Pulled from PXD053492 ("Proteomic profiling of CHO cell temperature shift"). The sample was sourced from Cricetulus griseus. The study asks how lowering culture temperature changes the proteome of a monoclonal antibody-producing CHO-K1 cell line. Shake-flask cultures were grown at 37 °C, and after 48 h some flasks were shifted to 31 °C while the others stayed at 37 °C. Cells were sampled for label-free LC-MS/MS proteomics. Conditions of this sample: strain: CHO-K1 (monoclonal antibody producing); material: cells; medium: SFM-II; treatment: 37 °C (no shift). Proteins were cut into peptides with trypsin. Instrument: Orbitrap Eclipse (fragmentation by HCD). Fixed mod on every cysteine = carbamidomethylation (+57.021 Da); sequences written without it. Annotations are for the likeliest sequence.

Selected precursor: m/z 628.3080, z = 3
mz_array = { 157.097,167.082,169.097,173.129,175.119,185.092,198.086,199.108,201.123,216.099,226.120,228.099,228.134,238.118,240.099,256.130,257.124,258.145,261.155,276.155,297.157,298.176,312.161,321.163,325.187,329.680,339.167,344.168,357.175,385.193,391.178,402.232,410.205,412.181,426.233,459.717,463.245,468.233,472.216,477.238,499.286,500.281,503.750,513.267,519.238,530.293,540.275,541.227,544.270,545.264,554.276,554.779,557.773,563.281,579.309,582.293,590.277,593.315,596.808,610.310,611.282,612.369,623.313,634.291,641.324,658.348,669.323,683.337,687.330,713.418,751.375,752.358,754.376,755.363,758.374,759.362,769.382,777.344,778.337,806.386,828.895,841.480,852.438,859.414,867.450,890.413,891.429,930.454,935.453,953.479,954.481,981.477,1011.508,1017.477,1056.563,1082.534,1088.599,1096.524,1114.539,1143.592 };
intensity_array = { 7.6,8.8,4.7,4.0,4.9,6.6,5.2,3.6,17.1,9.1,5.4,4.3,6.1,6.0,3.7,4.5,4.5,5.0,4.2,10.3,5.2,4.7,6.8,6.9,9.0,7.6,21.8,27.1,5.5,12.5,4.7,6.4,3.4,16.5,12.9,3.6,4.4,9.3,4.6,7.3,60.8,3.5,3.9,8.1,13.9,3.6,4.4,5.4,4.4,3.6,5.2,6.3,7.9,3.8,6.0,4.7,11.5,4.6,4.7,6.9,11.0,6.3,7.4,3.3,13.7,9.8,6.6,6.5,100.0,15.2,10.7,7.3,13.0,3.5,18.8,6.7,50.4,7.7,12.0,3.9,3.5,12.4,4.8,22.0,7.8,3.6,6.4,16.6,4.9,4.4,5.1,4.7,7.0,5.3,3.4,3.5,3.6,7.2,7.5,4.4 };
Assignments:
y2 276.16
y3 391.18
y5 519.24
y6 590.28
y7 687.33
y7++ 344.17
y8 758.37
y9 859.41
y10 930.45
y11 1017.48
y12 1114.54
y12++ 557.77
y18++ 891.43
b2 199.11
b3 298.18
b4 426.23
b5 513.27
b6 641.32
b7 769.38
b9 953.48
y2-H2O 258.15
y7-H2O 669.32
y12-H2O 1096.52
b6-H2O 623.31
b7-H2O 751.38
b7-NH3 752.36
b9-H2O 935.45
internal PS-CO 157.10
internal PS-H2O 167.08
internal AP 169.10
internal PS 185.09
internal QS-H2O 198.09
internal QS 216.10
internal QP 226.12
internal VQ 228.13
internal PSA-H2O 238.12
internal PSA 256.13
internal QQ 257.12
internal APAG 297.16
internal PVQ 325.19
internal PSAT 357.18
internal PAGAD 412.18
internal QSQQ 472.22
internal PVQSQ 540.28
internal PAGADE 541.23
b9 iso1 954.48
Sequence: TPVQSQQPSATAPAGADEK, probability 0.99
Mods: none
Chemical formula: C78H127N23O31
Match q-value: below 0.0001
Measured neutral mass: 1881.902 Da